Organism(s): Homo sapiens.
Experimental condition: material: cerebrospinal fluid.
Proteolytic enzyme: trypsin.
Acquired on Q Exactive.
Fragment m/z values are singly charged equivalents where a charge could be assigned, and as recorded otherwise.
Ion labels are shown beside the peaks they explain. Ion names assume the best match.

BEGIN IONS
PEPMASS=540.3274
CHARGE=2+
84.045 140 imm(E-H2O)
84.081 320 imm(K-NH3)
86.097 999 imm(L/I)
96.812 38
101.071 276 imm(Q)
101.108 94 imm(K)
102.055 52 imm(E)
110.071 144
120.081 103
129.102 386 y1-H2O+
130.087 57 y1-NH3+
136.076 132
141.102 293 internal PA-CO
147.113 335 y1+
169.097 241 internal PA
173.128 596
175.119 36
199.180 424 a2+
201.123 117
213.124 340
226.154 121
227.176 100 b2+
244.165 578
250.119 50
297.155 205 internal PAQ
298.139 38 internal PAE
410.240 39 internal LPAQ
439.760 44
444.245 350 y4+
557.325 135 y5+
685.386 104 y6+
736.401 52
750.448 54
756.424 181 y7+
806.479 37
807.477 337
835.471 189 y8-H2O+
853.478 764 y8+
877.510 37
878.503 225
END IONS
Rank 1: LLPAQLPAEK
P(correct): 0.99
Not ruled out: none
Mods: none
Formula: C50H86N12O14
Monoisotopic mass: 1078.6386 Da
Error: +1.5 ppm
Intensity explained: 65%
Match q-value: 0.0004
Protein match: Extracellular matrix protein 1 (ECM1, Q16610)
Taxon: Homo sapiens
Observed mass: 1078.640 Da